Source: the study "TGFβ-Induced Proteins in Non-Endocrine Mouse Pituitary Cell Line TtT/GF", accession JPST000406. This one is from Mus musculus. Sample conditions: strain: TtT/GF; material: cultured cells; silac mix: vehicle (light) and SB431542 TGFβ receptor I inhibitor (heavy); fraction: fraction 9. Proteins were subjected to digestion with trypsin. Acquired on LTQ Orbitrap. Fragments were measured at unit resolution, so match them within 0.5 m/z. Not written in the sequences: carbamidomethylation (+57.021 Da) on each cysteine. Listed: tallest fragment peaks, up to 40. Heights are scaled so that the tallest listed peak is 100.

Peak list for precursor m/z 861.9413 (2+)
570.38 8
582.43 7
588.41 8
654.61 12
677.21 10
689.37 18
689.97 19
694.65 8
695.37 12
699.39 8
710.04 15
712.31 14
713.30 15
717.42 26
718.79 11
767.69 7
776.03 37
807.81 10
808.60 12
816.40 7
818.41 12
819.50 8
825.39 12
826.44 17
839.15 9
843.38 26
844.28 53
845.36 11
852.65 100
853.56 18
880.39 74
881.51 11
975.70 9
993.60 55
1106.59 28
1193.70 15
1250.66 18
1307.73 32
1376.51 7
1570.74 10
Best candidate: TANEGGSLLYEQLGHK[Label:13C(6)] 99%
Formula: C68[13C]6H117N21O26
Theoretical neutral mass: 1721.8680 Da
Error: +0.0 ppm
Explained intensity: 71%
Bond coverage: 12 of 15
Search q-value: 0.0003
Protein match: Sodium-coupled neutral amino acid symporter 2 (Slc38a2, Q8CFE6)
Location: 125-140
Taxon: Mus musculus
Neutral mass: 1721.868 Da
Residues whose order the peaks leave open: T1-A2, Q12-L13, G14-H15
Assignments: [(588.41, "y5"), (717.42, "y6 +E"), (880.39, "y7 +Y"), (993.60, "y8 +L"), (1106.59, "y9 +L"), (1193.70, "y10 +S"), (1250.66, "y11 +G"), (1307.73, "y12 +G"), (654.61, "y12++"), (718.79, "y13++ +E"), (776.03, "y14++ +N"), (843.38, "b9"), (1376.51, "b13"), (1570.74, "b15 +GH"), (570.38, "y5-H2O"), (699.39, "y6-H2O"), (710.04, "y13-H2O++"), (712.31, "b8-H2O"), (713.30, "b8-NH3"), (825.39, "b9-H2O"), (826.44, "b9-NH3"), (852.65, "precursor-H2O++"), (881.51, "y7 iso1")]